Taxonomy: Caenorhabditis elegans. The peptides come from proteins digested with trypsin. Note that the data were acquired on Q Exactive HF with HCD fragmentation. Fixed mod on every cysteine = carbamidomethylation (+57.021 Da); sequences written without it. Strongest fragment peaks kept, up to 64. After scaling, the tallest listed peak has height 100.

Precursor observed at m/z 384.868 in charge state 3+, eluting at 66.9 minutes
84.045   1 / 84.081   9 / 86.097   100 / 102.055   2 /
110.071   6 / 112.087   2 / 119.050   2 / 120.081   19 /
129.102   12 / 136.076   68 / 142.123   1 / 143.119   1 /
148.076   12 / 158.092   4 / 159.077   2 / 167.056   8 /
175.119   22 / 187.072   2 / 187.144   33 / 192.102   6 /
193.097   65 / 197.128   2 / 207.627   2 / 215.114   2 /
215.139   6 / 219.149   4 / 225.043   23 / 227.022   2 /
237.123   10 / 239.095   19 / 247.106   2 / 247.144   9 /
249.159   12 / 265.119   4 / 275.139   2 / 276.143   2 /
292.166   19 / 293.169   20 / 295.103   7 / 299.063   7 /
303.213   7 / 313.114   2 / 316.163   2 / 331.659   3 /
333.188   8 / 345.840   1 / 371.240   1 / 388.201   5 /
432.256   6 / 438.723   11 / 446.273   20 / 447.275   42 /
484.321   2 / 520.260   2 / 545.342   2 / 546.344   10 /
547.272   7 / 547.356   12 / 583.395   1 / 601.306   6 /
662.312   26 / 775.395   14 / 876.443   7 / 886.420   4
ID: IYTLDDEKR
Conf.: 99%
Also possible: none
Molecular formula: C50H81N13O18; Explained intensity: 41%; Bond coverage: 7 of 8; Organism: Caenorhabditis elegans; Stretches of unproven order: none
Labelled peaks:
- 84.045: E-H2O immonium
- 84.081: K-NH3 immonium
- 86.097: L/I immonium
- 102.055: E immonium
- 112.087: R-NH3 immonium
- 136.076: Y immonium
- 158.092: y1-NH3
- 175.119: y1
- 207.627: y3-H2O 2+
- 249.159: a2
- 303.213: y2
- 331.659: y5 2+
- 388.201: y6 2+
- 432.256: y3
- 438.723: y7 2+
- 520.260: y8 2+
- 662.312: y5
- 775.395: y6
- 876.443: y7